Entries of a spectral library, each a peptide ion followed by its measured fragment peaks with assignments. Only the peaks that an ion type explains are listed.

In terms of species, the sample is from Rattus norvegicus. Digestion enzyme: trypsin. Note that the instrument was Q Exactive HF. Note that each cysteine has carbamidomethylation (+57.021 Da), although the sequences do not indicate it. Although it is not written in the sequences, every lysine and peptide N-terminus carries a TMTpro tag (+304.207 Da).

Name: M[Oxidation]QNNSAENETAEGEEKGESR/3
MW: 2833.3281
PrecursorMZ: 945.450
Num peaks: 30
112.087 26 immonium R-NH3
175.119 68 y1
262.151 150 y2
305.214 78 cleaved tag
448.215 102 y4
452.249 62 b1
516.308 31 b2-CH4SO
630.351 34 b3-CH4SO
662.836 25 y9 2+
698.355 33 y10 2+
744.393 30 b4-CH4SO
808.395 42 b4
813.404 32 y12 2+
880.516 139 y5
902.462 52 b6-CH4SO
1009.557 104 y6
1031.506 76 b7-CH4SO
1095.509 62 b7
1195.621 307 y8
1274.588 27 b9-CH4SO
1287.094 28 b18 2+
1324.668 97 y9
1395.699 96 y10
1446.683 32 b11-CH4SO
1496.751 208 y11
1625.799 27 y12
1739.836 127 y13
2366.057 85 y19-NH3
2383.092 113 y19
2834.329 999 prec
Certainty: 99%

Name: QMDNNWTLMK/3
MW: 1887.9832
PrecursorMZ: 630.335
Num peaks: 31
159.092 908 immonium W
187.144 114 int TL-CO
215.139 37 int TL
229.093 22 int NN
230.077 21 int DN
247.075 16 int MD
270.124 21 int WT-H2O
288.134 14 int WT
305.215 103 cleaved tag
405.278 45 a1
433.273 385 b1
451.320 723 y1
536.319 34 a2
547.288 21 b2-NH3
564.314 204 b2
582.361 996 y2
679.341 392 b3
695.445 535 y3
765.389 34 a4
778.481 20 y4-H2O
793.383 386 b4
796.492 394 y4
879.432 152 a5
889.417 17 b5-H2O
890.400 139 b5-NH3
907.426 999 b5
982.574 21 y5
1076.479 44 b6-NH3
1093.505 122 b6
1176.541 104 b7-H2O
1194.550 16 b7
Certainty: 99%

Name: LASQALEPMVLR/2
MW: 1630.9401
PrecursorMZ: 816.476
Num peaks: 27
158.092 12 y1-NH3
175.119 93 y1
271.176 14 y2-NH3
288.203 12 y2
305.214 56 cleaved tag
328.169 26 int PMV
390.304 50 a1
418.299 119 b1
489.336 53 b2
548.372 17 a3
576.368 24 b3
598.338 37 y5-NH3
615.365 265 y5
704.427 49 b4
744.409 25 y6
775.464 109 b5
807.472 13 prec-H2O 2+
857.497 27 y7
888.548 74 b6
928.529 53 y8
989.597 10 a7
1017.590 144 b7
1056.588 36 y9
1143.620 96 y10
1214.657 180 y11
1245.685 11 b9
1631.947 999 prec
Certainty: 99%

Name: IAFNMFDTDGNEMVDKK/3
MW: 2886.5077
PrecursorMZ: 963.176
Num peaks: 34
120.081 409 immonium F
305.215 531 cleaved tag
333.156 76 int AFN
390.304 359 a1
418.299 999 b1
451.320 584 y1
489.336 554 b2
608.409 104 a3
636.405 406 b3
750.447 716 b4
853.494 98 a5
881.489 589 b5
883.623 820 y2
998.650 520 y3
1000.561 74 a6
1028.557 344 b6
1097.718 376 y4
1143.584 648 b7
1228.760 377 y5
1244.631 155 b8
1339.792 65 y6-H2O
1357.802 166 y6
1359.659 427 b9
1528.867 814 y8
1530.721 99 b11
1643.893 157 y9
1659.766 247 b12
1744.941 405 y10
1790.796 65 b13
1859.966 216 y11
1889.872 64 b14
2007.037 167 y12
2138.079 84 y13
2452.208 115 y16-H2O
Certainty: 99%

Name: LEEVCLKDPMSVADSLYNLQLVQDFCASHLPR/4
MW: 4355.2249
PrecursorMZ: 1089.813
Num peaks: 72
110.071 26 immonium H
120.081 16 immonium F
136.076 106 immonium Y
175.119 30 y1
200.139 21 int NL-CO
228.134 22 int NL
242.150 34 int LQ
272.172 143 y2
278.114 40 int YN
305.214 23 cleaved tag
356.193 20 int NLQ
385.256 56 y3
391.198 34 int LYN
418.299 40 b1
522.315 41 y4
547.338 44 b2
601.266 30 int PMSVAD
609.347 57 y5
676.384 69 b3
680.384 57 y6
775.453 107 b4
821.451 35 int CLKD
840.414 92 y7
935.483 62 b5
987.483 194 y8
1048.568 47 b6
1102.509 219 y9
1212.559 15 y10-H2O
1213.543 86 y10-NH3
1230.569 428 y10
1311.619 14 y11-H2O
1329.637 370 y11
1425.697 19 y12-NH3
1442.722 264 y12
1480.869 379 b7
1553.753 86 y13-NH3
1570.780 155 y13
1577.886 22 b8-H2O
1595.896 999 b8
1683.863 64 y14
1692.949 110 b9
1795.996 23 a10
1797.905 55 y15
1823.990 291 b10
1893.011 158 b11-H2O
1911.022 176 b11
1960.968 30 y16
1982.097 28 a12
1992.080 209 b12-H2O
2010.091 217 b12
2081.127 220 b13
2196.155 282 b14
2255.190 29 a15
2265.174 277 b15-H2O
2283.187 397 b15
2368.277 58 a16
2378.260 196 b16-H2O
2396.271 255 b16
2531.346 28 a17
2559.336 149 b17
2645.386 28 a18
2655.362 22 b18-H2O
2673.376 205 b18
2761.343 42 y24
2768.446 17 b19-H2O
2786.460 319 b19
2896.497 18 b20-H2O
2897.496 38 b20-NH3
2914.522 52 b20
3009.583 21 b21-H2O
3027.601 59 b21
3109.638 32 b22-NH3
Certainty: 99%